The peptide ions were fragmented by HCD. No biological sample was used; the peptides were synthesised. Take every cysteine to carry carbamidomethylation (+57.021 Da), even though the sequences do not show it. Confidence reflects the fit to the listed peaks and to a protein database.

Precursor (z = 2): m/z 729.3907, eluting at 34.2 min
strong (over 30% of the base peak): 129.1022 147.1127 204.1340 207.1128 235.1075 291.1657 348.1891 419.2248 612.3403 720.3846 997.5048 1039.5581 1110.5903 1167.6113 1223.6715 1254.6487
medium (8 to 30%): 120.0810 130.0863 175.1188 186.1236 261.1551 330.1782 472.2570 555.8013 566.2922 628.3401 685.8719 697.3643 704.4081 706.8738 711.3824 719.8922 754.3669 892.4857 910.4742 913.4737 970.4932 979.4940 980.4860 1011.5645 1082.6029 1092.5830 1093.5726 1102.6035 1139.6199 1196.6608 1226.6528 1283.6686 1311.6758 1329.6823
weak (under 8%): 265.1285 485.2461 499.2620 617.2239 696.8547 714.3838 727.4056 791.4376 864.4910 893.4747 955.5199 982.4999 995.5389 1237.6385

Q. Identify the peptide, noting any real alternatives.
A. SFILSRSTFAGSGK (confidence 0.99)

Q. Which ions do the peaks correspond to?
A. imm. F at 120.0810, y1-H2O at 129.1022, y1-NH3 at 130.0863, y1 at 147.1127, y2-H2O at 186.1236, y2 at 204.1340, a2 at 207.1128, b2 at 235.1075, y3 at 291.1657, b3-H2O at 330.1782, b3 at 348.1891, y5 at 419.2248, y10²⁺ at 499.2620, b10²⁺ at 555.8013, y6 at 566.2922, y12²⁺ at 612.3403, y13²⁺ at 685.8719, b6 at 704.4081, prec-H2O²⁺ at 720.3846, y8 at 754.3669, b7 at 791.4376, a8 at 864.4910, b8 at 892.4857, y9 at 910.4742, y10-H2O at 979.4940, y10-NH3 at 980.4860, y10 at 997.5048, a9 at 1011.5645, b9 at 1039.5581, a10 at 1082.6029, b10-H2O at 1092.5830, b10-NH3 at 1093.5726, b10 at 1110.5903, a11 at 1139.6199, b11 at 1167.6113, y12 at 1223.6715, a12 at 1226.6528, b12 at 1254.6487, a13 at 1283.6686, b13 at 1311.6758

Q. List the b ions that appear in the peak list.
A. b2, b3, b6, b7, b8, b9, b10, b11, b12 and b13.

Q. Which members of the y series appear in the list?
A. y1, y2, y3, y5, y6, y8, y9, y10, y12 and y13.

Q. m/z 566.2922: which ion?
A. The ion y6 accounts for m/z 566.2922: the last 6 residues (FAGSGK), charge 1+.

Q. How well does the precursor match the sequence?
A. With a calculated m/z of 729.3910, the error comes to -0.4 ppm.